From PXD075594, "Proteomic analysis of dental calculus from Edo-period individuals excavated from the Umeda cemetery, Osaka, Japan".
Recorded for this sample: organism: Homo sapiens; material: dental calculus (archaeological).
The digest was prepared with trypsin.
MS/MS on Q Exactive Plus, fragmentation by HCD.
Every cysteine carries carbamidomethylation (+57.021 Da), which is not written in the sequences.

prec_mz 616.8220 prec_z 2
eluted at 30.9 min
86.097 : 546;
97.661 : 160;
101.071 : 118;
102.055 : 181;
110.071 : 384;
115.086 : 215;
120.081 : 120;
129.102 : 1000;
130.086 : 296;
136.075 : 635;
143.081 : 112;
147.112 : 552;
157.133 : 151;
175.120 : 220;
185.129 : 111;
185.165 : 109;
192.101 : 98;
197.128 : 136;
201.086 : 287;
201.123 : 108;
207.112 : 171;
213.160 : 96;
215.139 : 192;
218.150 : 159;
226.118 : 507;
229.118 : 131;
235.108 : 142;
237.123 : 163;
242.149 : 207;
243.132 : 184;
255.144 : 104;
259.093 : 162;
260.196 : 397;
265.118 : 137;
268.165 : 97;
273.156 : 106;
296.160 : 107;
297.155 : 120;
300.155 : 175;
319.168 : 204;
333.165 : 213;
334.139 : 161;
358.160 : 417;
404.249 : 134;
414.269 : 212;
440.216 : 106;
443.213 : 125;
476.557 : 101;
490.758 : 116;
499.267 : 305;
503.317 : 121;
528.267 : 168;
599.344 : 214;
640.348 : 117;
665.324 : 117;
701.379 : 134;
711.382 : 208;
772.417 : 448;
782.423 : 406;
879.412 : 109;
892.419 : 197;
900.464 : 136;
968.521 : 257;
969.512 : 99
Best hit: YAPQAASEPVAK via the M+1 peak
Confidence: 0.90
Mods: none; Elemental formula: C55H86N14O18; Calculated monoisotopic mass: 1230.6245 Da; Matched intensity: 35%; Bonds covered: 6 of 11
Labelled peaks: 101.071 is imm Q, 102.055 is imm E, 129.102 is y1-18, 130.086 is y1-17, 136.075 is imm Y, 147.112 is y1, 201.123 is y2-17, 207.112 is a2, 218.150 is y2, 235.108 is b2, 268.165 is internal PVA, 297.155 is internal APQ, 414.269 is y4, 490.758 is y10-17^2, 499.267 is y10^2, 701.379 is y7, 772.417 is y8
Probably mixed in: YTSVAAQVTHR, charge 2, m/z 616.82; its peaks: 175.120 is y1, 265.118 is b2, 640.348 is y5, 711.382 is y6, 782.423 is y7, 968.521 is y9